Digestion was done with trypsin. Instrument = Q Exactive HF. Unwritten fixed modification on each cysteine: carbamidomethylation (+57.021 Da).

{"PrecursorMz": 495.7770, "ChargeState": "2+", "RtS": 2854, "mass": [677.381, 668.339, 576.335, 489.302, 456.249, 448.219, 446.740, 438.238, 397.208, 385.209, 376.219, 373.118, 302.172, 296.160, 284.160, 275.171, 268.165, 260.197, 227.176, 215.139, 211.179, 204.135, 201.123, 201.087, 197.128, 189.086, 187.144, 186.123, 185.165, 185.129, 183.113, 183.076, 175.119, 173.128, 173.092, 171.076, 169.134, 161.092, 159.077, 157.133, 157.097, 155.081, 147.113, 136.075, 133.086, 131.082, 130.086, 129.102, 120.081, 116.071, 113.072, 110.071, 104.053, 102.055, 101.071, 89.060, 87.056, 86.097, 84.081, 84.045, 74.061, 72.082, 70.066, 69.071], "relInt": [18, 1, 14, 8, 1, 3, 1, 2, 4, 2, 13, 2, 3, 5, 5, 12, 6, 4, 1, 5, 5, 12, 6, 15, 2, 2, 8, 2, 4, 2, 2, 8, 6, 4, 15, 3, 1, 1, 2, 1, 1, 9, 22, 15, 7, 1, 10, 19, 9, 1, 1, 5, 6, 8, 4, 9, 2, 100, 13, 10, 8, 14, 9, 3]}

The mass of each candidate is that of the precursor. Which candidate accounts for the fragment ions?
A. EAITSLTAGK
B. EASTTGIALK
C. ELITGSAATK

Option A, EAITSLTAGK.

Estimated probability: 99%
Matched peaks: imm(T) = 74.061, imm(E-18) = 84.045, imm(K-17) = 84.081, imm(L/I) = 86.097, a1 = 102.055, y1-18 = 129.102, y1-17 = 130.086, y1 = 147.113, AI-28 internal = 157.133, TS-28 internal = 161.092, TS-18 internal = 171.076, a2 = 173.092, SL-28 internal = 173.128, b2-18 = 183.076, SL-18 internal = 183.113, AI internal = 185.129, y2-18 = 186.123, IT-28 internal = 187.144, TS internal = 189.086, IT-18 internal = 197.128, b2 = 201.087, SL internal = 201.123, y2 = 204.135, IT internal = 215.139, y3 = 275.171, ITS-18 internal = 284.160, b3-18 = 296.160, ITS internal = 302.172, y4 = 376.219, b4-18 = 397.208, y5 = 489.302, y6 = 576.335, y7 = 677.381